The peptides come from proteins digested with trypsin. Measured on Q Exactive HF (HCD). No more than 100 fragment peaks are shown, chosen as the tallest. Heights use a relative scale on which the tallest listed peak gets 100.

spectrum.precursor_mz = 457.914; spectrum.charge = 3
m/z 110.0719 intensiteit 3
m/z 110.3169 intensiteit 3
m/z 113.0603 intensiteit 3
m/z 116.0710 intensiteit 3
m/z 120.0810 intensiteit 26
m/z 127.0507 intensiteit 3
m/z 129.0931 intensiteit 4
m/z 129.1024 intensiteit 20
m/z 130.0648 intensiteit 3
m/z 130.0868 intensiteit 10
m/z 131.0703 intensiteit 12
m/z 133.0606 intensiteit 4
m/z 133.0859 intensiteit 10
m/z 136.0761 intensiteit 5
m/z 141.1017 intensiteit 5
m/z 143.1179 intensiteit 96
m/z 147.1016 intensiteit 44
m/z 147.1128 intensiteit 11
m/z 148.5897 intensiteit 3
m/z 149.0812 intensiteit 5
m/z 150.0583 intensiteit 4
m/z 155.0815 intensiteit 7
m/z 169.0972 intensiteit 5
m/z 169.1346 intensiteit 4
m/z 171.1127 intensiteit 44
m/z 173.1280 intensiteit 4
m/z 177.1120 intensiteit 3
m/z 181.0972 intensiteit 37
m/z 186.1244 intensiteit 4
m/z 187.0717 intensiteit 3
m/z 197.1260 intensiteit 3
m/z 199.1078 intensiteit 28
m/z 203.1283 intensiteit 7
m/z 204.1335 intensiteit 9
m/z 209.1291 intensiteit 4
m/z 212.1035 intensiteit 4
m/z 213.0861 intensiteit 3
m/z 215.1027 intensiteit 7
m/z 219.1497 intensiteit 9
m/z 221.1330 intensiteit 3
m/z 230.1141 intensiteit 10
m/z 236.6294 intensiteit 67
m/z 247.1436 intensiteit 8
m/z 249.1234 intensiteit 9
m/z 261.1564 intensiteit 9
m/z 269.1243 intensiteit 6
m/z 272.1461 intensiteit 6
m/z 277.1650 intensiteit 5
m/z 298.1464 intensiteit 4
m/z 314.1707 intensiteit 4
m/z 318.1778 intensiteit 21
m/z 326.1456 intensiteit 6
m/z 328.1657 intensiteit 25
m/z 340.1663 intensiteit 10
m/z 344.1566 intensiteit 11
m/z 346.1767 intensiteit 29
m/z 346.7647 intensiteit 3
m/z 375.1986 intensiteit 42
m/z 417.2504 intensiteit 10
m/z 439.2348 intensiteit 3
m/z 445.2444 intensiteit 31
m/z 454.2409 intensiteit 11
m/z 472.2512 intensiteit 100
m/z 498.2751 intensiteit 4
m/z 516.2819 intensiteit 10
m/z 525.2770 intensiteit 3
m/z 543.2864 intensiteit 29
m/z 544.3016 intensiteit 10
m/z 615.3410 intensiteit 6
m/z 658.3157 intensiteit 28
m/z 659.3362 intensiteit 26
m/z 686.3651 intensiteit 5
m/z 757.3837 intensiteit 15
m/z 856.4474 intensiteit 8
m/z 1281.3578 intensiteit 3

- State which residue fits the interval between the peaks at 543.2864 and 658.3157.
  The gap amounts to 115.0293; the matching residue is aspartate (D) at residue mass 115.0269.

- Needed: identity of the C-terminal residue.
  The residue is lysine (K).

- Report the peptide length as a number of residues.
  Residues: 15.

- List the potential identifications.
  AVPTFVVDAPGGGGK
Reliability: almost certain

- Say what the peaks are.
  120.08 [immonium F]; 129.10 [y_1-H2O]; 130.09 [y_1-NH3]; 141.10 [internal AP-CO]; 143.12 [a_2]; 147.11 [y_1]; 155.08 [internal PG]; 169.10 [internal AP]; 171.11 [b_2]; 181.10 [internal PT-H2O]; 186.12 [y_2-H2O]; 187.07 [internal DA]; 199.11 [internal PT]; 204.13 [y_2]; 212.10 [internal PGG]; 215.10 [internal VD]; 219.15 [internal FV-CO]; 236.63 [y_6++]; 247.14 [internal FV]; 249.12 [internal TF]; 261.16 [y_3]; 269.12 [internal PGGG]; 272.15 [y_7++]; 314.17 [internal VVD]; 318.18 [y_4]; 326.15 [internal PGGGG]; 328.17 [internal PTF-H2O]; 346.18 [internal PTF]; 375.20 [y_5]; 445.24 [internal VPTF]; 472.25 [y_6]; 498.28 [b_5-H2O]; 516.28 [b_5]; 543.29 [y_7]; 658.32 [y_8]; 659.34 [internal PTFVVD]; 686.37 [prec++]; 757.38 [y_9]; 856.45 [y_10]

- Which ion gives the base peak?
  Peak at m/z 472.2512, assigned y_6: the last 6 residues (PGGGGK), charge 1+.